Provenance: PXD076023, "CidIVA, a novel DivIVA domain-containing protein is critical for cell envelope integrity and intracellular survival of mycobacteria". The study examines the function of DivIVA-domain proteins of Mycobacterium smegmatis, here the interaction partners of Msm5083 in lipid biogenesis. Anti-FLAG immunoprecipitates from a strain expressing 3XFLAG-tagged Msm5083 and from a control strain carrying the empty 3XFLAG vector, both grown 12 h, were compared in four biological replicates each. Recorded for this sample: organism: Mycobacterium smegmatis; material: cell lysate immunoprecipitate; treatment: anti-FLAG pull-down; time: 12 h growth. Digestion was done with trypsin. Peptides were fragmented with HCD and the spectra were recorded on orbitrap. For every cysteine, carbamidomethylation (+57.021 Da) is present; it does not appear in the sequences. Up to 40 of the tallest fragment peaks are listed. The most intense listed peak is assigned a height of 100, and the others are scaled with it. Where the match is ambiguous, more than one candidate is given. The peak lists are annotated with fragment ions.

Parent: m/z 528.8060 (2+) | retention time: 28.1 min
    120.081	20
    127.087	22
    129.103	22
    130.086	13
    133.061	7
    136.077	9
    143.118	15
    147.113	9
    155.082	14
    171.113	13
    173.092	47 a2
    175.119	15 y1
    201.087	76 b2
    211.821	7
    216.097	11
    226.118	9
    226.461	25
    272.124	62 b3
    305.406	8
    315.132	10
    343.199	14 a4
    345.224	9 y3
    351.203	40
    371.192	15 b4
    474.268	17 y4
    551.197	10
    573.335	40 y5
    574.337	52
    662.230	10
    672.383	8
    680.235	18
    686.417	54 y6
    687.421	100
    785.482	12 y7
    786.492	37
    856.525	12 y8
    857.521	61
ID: AEAVIVEAVR 99%
Cleavages seen: 7 of 9
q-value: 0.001
Residues whose order the peaks leave open: A1-E2, A8-V9